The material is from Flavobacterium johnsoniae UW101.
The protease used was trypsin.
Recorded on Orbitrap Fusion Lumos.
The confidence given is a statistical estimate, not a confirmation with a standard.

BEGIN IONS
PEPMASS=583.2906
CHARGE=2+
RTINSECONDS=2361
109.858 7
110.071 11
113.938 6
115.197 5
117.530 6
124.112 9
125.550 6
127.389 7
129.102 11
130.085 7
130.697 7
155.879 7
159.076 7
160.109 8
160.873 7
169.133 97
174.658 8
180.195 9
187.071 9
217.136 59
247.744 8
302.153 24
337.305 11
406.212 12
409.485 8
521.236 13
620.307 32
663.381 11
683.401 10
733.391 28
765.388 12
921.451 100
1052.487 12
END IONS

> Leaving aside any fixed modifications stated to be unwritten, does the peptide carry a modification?
Yes, list carbamidomethylation on C8.

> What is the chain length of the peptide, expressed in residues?
Residues: 10.

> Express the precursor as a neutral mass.
First m/z − 1.00728, then × 2: 1164.567 Da.

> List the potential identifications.
#1 LMGMLVDC(+57.02)VK, probability 99%

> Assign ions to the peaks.
406.212,y_3
521.236,y_4
620.307,y_5
733.391,y_6
921.451,y_8
1052.487,y_9
302.153,b_3
129.102,y_1-H2O
130.085,y_1-NH3
217.136,a_2

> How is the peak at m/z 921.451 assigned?
m/z 921.451 is identified as y_8, representing the last 8 residues (GMLVDCVK), charge 1+.